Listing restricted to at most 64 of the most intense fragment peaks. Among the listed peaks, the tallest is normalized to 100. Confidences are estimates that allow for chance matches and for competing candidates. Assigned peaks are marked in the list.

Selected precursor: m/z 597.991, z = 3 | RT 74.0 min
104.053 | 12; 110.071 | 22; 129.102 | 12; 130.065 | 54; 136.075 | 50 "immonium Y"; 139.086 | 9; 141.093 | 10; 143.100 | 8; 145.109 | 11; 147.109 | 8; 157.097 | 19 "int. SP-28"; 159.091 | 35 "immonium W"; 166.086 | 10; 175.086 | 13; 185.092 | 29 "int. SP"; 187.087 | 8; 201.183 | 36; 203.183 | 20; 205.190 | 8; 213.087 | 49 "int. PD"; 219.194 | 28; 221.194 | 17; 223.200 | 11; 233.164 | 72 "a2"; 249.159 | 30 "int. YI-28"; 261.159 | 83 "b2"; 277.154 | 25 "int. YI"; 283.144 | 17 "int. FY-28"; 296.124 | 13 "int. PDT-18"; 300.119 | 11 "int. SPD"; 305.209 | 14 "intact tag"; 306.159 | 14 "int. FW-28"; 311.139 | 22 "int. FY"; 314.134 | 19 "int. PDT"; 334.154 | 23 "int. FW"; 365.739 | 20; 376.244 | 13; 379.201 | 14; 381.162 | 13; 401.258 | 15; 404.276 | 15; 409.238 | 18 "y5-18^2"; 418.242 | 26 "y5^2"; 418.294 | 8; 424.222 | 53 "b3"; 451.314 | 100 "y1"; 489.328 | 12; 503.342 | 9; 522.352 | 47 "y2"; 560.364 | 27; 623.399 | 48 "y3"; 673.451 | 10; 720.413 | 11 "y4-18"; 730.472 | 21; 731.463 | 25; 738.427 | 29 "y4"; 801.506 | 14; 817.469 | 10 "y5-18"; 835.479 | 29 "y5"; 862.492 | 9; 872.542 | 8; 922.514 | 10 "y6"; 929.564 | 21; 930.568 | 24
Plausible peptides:
#1 IFYIFWSPDTAK[+304.2054]: secure
PTMs: an iTRAQ 8-plex tag on K12; Molecular formula: C82[13C]7H126N17[15N]O21; Calculated monoisotopic mass: 1790.9550 Da; Intensity explained: 61%; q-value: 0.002; Observed mass: 1790.951 Da

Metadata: Sampled organism(s): Triticum aestivum. Sample details: strain: near-isogenic line pair qDSI.4B.1-8; material: flag leaf; time: 7 days after anthesis; fraction: 8. Protease used: trypsin. Mass spectrometer used: Q Exactive HF.